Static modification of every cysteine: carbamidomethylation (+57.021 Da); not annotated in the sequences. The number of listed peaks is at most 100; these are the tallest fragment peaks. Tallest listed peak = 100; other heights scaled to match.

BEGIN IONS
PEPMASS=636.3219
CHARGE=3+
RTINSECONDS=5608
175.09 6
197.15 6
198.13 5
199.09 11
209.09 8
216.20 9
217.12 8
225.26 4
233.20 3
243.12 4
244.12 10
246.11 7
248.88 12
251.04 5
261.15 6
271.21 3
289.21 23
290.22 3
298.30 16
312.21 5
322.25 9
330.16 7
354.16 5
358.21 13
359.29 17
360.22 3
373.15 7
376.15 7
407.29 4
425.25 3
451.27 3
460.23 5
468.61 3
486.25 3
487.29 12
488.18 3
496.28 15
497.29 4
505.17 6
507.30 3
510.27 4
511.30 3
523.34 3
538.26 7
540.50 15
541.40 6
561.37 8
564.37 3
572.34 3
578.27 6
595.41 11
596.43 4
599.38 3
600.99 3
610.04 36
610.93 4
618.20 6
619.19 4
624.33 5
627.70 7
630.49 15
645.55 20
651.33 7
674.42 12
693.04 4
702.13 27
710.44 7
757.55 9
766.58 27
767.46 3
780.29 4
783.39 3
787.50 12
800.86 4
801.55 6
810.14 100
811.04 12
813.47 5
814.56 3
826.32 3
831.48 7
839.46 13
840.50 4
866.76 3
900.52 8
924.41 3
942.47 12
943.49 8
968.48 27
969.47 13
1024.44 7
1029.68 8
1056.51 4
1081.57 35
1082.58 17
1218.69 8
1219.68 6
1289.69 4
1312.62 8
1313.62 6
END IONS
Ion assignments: 175.09 -> y1 +R; 246.11 -> y2 +A; 359.29 -> y3 +L; 496.28 -> y4 +H; 248.88 -> y4 2+; 595.41 -> y5 +V; 298.30 -> y5 2+; 710.44 -> y6 +D; 839.46 -> y7 +E; 968.48 -> y8 +E; 1081.57 -> y9 +L; 1218.69 -> y10 +H; 610.04 -> y10 2+; 1289.69 -> y11 +A; 645.55 -> y11 2+; 702.13 -> y12 2+ +L; 766.58 -> y13 2+ +E; 810.14 -> y14 2+ +S; 540.50 -> y14 3+; 289.21 -> b2 +[Formyl]-FL; 376.15 -> b3 +S; 505.17 -> b4 +E; 599.38 -> b10 2+; 1312.62 -> b11 +D; 831.48 -> b14 2+ +VHL; 757.55 -> y13-H2O 2+; 271.21 -> b2-H2O; 358.21 -> b3-H2O; 487.29 -> b4-H2O; 261.15 -> a2; 630.49 -> p-H2O 3+; 360.22 -> y3 13C; 488.18 -> b4-H2O 13C; 497.29 -> y4 13C; 596.43 -> y5 13C; 840.50 -> y7 13C; 969.47 -> y8 13C; 1082.58 -> y9 13C; 1219.68 -> y10 13C; 1313.62 -> b11 13C
Rank 1: [Formyl]-FLSELAHLEEDVHLAR
Posterior probability: 0.75
Other candidates: none of these [0.25]
Neutral mass: 1905.944 Da

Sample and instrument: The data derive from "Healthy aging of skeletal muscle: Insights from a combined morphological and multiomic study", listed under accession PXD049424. The biological source of the sample is Homo sapiens. Recorded for this sample: material: skeletal muscle biopsy; clinical group: healthy (no neuromuscular disorder); extract: whole tissue protein lysate, tryptic digest. Enzyme: trypsin. Run on Orbitrap Fusion Lumos, fragmented with HCD. Low-resolution MS/MS; allow 0.5 m/z on fragment masses.